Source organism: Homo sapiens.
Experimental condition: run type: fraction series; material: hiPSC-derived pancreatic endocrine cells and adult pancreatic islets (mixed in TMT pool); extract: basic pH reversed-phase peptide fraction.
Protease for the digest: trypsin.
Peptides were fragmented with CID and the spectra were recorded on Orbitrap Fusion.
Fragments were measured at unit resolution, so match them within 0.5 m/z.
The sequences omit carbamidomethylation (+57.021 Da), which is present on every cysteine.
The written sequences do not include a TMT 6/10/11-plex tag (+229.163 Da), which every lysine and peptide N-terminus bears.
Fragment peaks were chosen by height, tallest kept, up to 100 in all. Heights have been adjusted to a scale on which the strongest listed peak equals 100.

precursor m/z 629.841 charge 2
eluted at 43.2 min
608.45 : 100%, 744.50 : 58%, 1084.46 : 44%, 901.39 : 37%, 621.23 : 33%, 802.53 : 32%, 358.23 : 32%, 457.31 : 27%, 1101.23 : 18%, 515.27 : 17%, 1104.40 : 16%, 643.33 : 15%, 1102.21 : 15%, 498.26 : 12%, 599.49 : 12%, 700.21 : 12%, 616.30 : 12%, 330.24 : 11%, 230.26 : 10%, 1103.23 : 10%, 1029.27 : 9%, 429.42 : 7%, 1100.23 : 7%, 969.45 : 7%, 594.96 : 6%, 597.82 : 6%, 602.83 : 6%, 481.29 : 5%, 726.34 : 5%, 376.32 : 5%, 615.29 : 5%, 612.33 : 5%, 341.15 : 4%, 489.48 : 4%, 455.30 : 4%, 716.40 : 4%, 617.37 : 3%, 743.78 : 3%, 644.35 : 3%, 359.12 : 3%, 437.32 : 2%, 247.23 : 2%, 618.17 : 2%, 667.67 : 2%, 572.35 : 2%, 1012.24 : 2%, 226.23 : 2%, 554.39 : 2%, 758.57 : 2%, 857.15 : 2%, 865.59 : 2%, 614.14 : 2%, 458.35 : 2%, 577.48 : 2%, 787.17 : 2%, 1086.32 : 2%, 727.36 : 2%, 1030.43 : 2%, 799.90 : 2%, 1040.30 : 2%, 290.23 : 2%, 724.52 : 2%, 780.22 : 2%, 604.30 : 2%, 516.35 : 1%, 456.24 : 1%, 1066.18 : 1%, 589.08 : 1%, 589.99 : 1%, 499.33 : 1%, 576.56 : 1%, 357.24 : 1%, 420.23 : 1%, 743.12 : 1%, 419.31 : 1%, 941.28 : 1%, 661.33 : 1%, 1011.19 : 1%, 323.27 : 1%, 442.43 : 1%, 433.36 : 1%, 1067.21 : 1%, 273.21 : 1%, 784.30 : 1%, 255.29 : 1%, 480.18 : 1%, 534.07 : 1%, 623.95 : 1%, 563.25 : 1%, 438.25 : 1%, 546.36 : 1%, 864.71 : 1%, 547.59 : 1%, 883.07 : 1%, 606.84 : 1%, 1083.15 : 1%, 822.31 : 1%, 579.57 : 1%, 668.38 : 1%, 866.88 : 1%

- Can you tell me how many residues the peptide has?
  8 amino acid residues.

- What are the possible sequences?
  - QVWTPQDR: firm

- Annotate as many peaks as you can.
  330.24 a_1
358.23 b_1
359.12 b_1+i
429.42 a_2
457.31 b_2
458.35 b_2+i
498.26 y_4-NH3
499.33 y_4-NH3+i
515.27 y_4
516.35 y_4+i
615.29 a_3
616.30 y_5
617.37 y_5+i
621.23 precursor-H2O^2
643.33 b_3
644.35 b_3+i
716.40 a_4
726.34 b_4-H2O
744.50 b_4
802.53 y_6
901.39 y_7
969.45 b_6
1084.46 b_7

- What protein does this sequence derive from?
  Midasin (MDN1, Q9NU22), residues 34 to 41.

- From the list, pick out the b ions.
  b1, b2, b3, b4, b6 and b7.